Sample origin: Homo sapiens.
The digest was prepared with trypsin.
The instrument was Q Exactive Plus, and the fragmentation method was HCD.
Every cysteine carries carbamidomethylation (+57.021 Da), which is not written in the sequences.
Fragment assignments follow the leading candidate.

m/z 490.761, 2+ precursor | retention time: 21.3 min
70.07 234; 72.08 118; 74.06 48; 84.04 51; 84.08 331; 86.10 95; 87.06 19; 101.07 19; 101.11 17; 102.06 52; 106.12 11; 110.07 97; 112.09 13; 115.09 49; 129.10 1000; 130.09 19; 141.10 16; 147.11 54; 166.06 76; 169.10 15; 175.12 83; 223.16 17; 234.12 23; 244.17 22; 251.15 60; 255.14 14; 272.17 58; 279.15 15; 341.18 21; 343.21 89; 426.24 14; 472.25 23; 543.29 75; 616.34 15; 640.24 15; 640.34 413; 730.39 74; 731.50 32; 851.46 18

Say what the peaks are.
70.07: immonium P, 74.06: immonium T, 84.04: a1, 84.08: immonium K-NH3, 101.07: immonium Q, 101.11: immonium K, 102.06: immonium E, 112.09: immonium R-NH3, 175.12: y1, 272.17: y2, 341.18: b3, 343.21: y3, 426.24: y8-H2O(2+), 472.25: y4, 543.29: y5, 640.34: y6

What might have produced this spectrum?
  (-17.03)-QTKPAEAPR (prob. 99%)

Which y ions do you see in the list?
y1, y2, y3, y4, y5 and y6.